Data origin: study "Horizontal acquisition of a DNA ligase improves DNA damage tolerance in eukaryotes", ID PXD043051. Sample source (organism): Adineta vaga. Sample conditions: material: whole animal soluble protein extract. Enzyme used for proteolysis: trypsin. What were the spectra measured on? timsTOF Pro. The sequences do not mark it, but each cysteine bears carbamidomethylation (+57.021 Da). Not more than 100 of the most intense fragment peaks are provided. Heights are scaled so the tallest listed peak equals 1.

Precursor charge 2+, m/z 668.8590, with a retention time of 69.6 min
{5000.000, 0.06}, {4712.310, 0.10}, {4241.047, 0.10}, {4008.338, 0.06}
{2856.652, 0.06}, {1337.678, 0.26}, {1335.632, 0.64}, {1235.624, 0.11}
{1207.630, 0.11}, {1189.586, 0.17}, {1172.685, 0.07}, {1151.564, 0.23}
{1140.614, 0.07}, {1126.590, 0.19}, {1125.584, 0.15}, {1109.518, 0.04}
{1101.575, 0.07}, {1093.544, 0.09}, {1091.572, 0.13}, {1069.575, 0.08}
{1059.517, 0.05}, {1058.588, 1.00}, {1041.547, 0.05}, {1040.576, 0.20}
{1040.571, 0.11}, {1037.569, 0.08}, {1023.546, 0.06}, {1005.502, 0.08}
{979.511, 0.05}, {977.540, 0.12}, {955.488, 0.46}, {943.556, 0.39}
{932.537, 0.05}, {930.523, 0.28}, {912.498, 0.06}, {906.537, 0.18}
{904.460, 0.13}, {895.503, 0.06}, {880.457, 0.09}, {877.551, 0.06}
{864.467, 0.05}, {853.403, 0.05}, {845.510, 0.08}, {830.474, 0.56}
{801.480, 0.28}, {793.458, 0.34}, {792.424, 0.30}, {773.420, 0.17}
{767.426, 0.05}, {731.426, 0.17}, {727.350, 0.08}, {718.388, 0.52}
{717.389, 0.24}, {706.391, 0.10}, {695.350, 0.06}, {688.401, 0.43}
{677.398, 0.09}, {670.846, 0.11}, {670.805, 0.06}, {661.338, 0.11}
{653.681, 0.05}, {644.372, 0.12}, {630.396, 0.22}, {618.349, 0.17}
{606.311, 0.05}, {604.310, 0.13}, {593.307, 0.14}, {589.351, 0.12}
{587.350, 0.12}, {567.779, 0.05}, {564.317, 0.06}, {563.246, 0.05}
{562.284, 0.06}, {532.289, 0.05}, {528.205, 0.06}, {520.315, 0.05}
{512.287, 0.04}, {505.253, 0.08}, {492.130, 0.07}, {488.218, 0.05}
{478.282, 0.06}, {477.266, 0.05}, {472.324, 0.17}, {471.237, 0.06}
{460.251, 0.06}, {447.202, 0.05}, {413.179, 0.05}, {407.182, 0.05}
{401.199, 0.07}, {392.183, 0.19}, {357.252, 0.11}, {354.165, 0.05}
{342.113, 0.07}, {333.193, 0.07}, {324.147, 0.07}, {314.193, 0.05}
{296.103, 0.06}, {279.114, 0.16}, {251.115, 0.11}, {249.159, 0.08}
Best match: FMQEITDAIIR, probability 90%
Mods: none | Molecular formula: C59H97N15O18S | Precursor error: +13.3 ppm | Bonds covered: 6 of 10 | Residues the ladder does not order: F1-M2, A8-R11
Marked peaks:
279.114 → b2
407.182 → b3
472.324 → y4
587.350 → y5
688.401 → y6
801.480 → y7
912.498 → y8-H2O
930.523 → y8
1040.576 → y9-H2O
1041.547 → y9-NH3
1058.588 → y9
Probably co-isolated: YLDLLINESVR (2+, m/z 667.87): b3 392.183, b5 618.349, y6 717.389, y7 830.474, y8 943.556